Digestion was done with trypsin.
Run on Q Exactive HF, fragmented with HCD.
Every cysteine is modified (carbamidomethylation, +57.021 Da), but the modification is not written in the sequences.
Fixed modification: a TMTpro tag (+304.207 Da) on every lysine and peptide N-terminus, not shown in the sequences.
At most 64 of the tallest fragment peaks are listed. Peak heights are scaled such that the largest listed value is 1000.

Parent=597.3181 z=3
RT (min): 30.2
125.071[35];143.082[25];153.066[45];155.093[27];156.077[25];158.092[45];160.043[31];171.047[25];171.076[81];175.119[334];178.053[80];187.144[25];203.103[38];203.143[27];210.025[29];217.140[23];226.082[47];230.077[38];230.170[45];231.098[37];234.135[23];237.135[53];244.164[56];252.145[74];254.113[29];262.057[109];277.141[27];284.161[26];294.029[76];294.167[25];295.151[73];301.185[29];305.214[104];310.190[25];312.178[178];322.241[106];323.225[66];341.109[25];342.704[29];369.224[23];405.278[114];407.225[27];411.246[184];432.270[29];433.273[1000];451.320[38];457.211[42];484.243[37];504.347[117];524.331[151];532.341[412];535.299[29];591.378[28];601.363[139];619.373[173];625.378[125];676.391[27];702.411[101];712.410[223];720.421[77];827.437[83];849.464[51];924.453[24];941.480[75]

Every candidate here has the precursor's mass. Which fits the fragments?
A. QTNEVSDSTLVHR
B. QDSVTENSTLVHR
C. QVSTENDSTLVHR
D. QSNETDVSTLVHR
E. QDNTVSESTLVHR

C, peptide QVSTENDSTLVHR.

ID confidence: 99%
Peaks accounted for: 175.119 -> y(1), 312.178 -> y(2), 411.246 -> y(3), 524.331 -> y(4), 625.378 -> y(5), 712.410 -> y(6), 827.437 -> y(7), 941.480 -> y(8), 433.273 -> b(1), 532.341 -> b(2), 619.373 -> b(3), 720.421 -> b(4), 849.464 -> b(5), 158.092 -> y(1)-NH3, 294.167 -> y(2)-H2O, 295.151 -> y(2)-NH3, 924.453 -> y(8)-NH3, 601.363 -> b(3)-H2O, 702.411 -> b(4)-H2O, 405.278 -> a(1), 504.347 -> a(2), 591.378 -> a(3), 203.103 -> internal TE-CO, 230.077 -> internal ND, 231.098 -> internal TE, 237.135 -> internal VH, 305.214 -> tag ion